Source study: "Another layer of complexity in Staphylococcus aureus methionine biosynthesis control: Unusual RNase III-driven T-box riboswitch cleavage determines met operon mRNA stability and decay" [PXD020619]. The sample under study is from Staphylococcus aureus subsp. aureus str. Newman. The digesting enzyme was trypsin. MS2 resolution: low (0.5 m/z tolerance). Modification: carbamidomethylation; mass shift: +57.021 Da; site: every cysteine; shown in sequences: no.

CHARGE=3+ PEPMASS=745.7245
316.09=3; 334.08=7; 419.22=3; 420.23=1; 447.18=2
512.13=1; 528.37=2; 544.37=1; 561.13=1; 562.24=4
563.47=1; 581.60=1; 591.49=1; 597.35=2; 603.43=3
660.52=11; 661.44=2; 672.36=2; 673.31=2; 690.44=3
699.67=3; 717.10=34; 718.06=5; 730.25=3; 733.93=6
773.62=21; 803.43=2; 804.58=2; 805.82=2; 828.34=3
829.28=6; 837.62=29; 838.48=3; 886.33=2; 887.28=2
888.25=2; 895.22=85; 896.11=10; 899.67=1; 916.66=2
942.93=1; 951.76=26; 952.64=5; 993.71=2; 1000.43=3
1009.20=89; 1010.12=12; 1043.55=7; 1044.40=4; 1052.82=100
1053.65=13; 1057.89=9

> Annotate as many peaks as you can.
b3-H2O 316.09 | b3 334.08 | a4 419.22 | b4 447.18 | y4 528.37 | b5 562.24 | y10++ 603.43 | y11++ 660.52 | b6 690.44 | y12++ 717.10 | y13++ 773.62 | y14++ 837.62 | y15++ 895.22 | y16++ 951.76 | y8 993.71 | y17++ 1009.20 | y18++ 1052.82

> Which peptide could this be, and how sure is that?
MSDLDQILNLVEEAK(+8.01)ELMK(+8.01)
Confidence: firm
Next best: none close

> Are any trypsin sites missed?
Missed sites: 0.

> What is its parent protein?
Acetyltransferase, GNAT family protein (NWMN_1331, A0A0H3KGF0), residues 7 to 25.

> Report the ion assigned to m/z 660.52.
m/z 660.52: y11++, the last 11 residues (NLVEEAKELMK), charge 2+.